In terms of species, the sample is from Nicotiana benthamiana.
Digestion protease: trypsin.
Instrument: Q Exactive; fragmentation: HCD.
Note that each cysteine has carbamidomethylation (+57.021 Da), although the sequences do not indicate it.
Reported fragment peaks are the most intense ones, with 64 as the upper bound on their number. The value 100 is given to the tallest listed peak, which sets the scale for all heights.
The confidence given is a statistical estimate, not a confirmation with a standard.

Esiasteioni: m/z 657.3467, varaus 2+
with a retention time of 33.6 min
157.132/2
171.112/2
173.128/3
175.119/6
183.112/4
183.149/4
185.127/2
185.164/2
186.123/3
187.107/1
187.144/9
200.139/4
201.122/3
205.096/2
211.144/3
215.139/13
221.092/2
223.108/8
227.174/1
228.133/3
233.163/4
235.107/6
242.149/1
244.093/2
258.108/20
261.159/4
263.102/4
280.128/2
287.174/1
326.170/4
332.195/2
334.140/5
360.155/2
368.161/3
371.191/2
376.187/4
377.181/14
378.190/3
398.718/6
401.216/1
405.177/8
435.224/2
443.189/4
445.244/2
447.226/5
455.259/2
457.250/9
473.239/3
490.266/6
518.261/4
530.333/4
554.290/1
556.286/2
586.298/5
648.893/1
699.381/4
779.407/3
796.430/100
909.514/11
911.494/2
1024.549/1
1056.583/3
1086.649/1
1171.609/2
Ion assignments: 175.119 y1 +R, 457.250 y5, 586.298 y6 +E, 699.381 y7 +L, 796.430 y8 +P, 398.718 y8^2, 909.514 y9 +L, 455.259 y9^2, 1056.583 y10 +F, 1171.609 y11 +D, 258.108 b3 +AAD, 405.177 b4 +F, 518.261 b5 +L, 779.407 y8-NH3, 377.181 a4, 490.266 a5, 183.149 int. LP-CO, 211.144 int. LP, 233.163 int. FL-CO, 235.107 int. DF-CO, 244.093 int. EGG, 261.159 int. FL, 263.102 int. DF, 334.140 int. ADF, 376.187 int. DFL, 447.226 int. ADFL, 473.239 int. DFLP
Best candidate: AADFLPLEGGPAR, probability 99%
Formula: C59H92N16O18
Precursor mass error: +1.0 ppm
Explained intensity: 70%
Bond coverage: 8 of 12
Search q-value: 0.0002
Observed mass: 1312.679 Da
Residues whose order the peaks leave open: G9-A12